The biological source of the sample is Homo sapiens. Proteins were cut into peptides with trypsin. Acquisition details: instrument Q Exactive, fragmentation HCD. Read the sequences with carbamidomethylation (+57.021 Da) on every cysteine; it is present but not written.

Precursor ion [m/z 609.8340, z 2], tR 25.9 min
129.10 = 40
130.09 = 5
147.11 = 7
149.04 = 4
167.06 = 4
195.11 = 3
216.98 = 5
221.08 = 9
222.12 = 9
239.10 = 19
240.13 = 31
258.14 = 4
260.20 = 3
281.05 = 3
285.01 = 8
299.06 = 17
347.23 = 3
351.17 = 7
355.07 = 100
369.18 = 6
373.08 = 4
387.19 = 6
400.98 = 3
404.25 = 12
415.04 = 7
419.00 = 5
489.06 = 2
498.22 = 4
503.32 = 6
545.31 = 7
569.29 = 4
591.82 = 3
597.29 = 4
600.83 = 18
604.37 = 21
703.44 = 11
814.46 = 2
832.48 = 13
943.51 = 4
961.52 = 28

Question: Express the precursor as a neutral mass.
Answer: Evaluating 2 × (m/z − 1.00728) gives 1217.653 Da.

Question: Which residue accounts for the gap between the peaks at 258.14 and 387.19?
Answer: The peaks are 129.05 apart, matching glutamate (E) with residue mass 129.04.

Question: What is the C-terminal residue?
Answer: K, lysine.

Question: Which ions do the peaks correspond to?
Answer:
129.10: y1-H2O
130.09: y1-NH3
147.11: y1
240.13: b2-H2O
258.14: b2
260.20: y2
347.23: y3
369.18: b3-H2O
387.19: b3
404.25: y4
498.22: b4-H2O
503.32: y5
545.31: y10^2
597.29: b5-H2O
600.83: precursor-H2O^2
604.37: y6
703.44: y7
814.46: y8-H2O
832.48: y8
943.51: y9-H2O
961.52: y9

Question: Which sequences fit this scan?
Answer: EKEEVTVGSLK
Reliability: 0.99
Not ruled out: none found

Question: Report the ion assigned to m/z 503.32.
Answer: The peak at m/z 503.32 belongs to y5, i.e. the last 5 residues (VGSLK), charge 1+.

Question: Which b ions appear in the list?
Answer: b2 and b3.

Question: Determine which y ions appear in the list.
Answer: y1, y2, y3, y4, y5, y6, y7, y8, y9 and y10.

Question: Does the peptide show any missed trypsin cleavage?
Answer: 1, on the C-terminal side of K2.